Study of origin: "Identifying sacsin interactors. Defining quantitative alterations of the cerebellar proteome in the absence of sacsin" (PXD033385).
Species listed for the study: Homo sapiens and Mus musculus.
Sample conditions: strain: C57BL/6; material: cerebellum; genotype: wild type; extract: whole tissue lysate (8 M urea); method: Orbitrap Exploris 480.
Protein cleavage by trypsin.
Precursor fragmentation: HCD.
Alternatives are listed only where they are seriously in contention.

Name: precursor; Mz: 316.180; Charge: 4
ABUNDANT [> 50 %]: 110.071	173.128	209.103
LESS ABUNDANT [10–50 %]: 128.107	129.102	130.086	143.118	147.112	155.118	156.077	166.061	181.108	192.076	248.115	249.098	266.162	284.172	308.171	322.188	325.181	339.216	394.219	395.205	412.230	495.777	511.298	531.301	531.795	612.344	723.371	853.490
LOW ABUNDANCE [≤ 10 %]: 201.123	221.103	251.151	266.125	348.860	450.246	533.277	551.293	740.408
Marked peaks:
147.11 y1
284.17 y2
412.23 y3
511.30 y4
612.34 y5
740.41 y6
853.49 y7
495.78 y8 2+
531.30 y9 2+
201.12 b2
129.10 y1-H2O
130.09 y1-NH3
266.16 y2-H2O
394.22 y3-H2O
395.21 y3-NH3
723.37 y6-NH3
173.13 a2
181.11 internal AH-CO
209.10 internal AH
251.15 internal HI
266.13 internal QH
308.17 internal VAH
322.19 internal AHI
450.25 internal AHIQ
110.07 Imm-H
Suggested sequence: TVAHIQTVQHK
Probability correct: 80%
Could also be: TVAHLQTVQHK, probability 15%
Observed mass: 1260.691 Da